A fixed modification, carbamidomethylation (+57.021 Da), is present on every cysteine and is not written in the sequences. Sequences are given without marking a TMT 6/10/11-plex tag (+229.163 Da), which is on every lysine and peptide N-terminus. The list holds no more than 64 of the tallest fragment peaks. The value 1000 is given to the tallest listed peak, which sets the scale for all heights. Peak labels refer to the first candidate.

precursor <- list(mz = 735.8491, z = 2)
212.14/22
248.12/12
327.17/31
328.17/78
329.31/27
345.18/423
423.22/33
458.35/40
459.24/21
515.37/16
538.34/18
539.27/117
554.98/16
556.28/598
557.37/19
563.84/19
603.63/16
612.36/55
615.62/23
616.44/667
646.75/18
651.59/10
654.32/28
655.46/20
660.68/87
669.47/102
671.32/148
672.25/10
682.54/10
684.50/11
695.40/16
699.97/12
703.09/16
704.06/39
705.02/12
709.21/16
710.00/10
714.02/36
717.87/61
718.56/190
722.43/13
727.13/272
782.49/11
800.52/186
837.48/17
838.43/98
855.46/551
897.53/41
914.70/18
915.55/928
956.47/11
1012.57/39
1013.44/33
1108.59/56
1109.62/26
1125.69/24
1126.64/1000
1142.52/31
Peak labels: 248.12 (y2 +ND); 345.18 (y3 +P); 459.24 (y4 +N); 556.28 (y5 +P); 671.32 (y6 +D); 855.46 (y8 +PS); 1142.52 (y11 +EGT); 329.31 (b1 +V); 458.35 (b2 +E); 616.44 (b4 +GT); 800.52 (b6 +PS); 915.55 (b7 +D); 1012.57 (b8 +P); 1126.64 (b9 +N); 327.17 (y3-H2O); 328.17 (y3-NH3); 539.27 (y5-NH3); 654.32 (y6-NH3); 838.43 (y8-NH3); 897.53 (b7-H2O); 1108.59 (b9-H2O); 727.13 (precursor-H2O^2+); 557.37 (y5 isotope); 672.25 (y6 isotope)
Candidates, best first: {"VEGTPSDPNPND": "firm, 99%"}
Theoretical neutral mass: 1469.6837 Da
Mass error: -0.0 ppm
Share of listed intensity explained: 84%
Backbone bonds with an ion: 8 of 11
Organism: Homo sapiens
Termini: one end was not made by the enzyme
Order not fixed by the main ion series: G3-T4, P5-S6, N11-D12

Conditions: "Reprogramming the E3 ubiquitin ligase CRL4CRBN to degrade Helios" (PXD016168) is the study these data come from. Sampled organism(s): Homo sapiens. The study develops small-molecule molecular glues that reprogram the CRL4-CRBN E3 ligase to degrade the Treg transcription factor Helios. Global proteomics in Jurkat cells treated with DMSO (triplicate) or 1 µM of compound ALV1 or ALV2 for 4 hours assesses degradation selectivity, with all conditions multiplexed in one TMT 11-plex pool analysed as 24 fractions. Conditions of this sample: run type: fraction series; strain: Jurkat; material: cells; health: T-cell acute lymphoblastic leukemia cell line; time: 4 hours; tmt channels: vehicle (DMSO) x3, ALV1 1 µM, ALV2 1 µM; fraction: 23. Protease: trypsin. Note that the data were acquired on Orbitrap Fusion Lumos with CID fragmentation. Fragment m/z values are accurate only to about 0.5.